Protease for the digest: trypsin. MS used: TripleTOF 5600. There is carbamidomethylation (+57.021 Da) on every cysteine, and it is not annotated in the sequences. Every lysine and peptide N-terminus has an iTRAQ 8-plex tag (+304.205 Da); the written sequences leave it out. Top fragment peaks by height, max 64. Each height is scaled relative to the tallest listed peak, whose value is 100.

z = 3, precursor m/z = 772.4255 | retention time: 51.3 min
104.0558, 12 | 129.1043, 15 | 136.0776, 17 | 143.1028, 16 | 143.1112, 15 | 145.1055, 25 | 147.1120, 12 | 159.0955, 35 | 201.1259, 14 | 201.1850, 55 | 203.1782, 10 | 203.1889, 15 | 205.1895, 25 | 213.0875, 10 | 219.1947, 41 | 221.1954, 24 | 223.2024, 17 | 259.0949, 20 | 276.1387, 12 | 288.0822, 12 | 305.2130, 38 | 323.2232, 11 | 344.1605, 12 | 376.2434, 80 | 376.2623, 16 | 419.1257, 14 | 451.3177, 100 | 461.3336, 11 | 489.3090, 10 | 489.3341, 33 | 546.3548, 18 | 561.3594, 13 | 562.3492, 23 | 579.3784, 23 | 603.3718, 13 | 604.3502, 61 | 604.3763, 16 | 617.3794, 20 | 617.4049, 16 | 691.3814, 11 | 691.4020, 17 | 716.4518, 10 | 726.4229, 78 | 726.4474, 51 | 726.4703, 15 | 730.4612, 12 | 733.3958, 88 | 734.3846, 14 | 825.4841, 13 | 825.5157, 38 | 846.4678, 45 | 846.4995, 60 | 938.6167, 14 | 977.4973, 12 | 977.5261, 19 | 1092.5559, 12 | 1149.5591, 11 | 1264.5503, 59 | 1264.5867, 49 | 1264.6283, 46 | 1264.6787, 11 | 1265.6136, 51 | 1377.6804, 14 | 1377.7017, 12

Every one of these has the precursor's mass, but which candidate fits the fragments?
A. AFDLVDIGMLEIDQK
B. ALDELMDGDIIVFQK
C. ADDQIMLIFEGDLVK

ALDELMDGDIIVFQK (B). For the b and y ions, the match counts are 4 for A, 14 for B and 2 for C.

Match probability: 0.99
Fragment assignments: internal DGD (288.0822); tag ion (305.2130); b1 (376.2434); internal MDGD (419.1257); y1 (451.3177); a2 (461.3336); b2 (489.3341); y2-NH3 (562.3492); y2 (579.3784); y8-H2O++ (603.3718); b3 (604.3502); y3 (726.4474); b4 (733.3958); y4 (825.5157); b5 (846.4995); b6 (977.5261); b7 (1092.5559); b8 (1149.5591); b9 (1264.5867); b10 (1377.6804)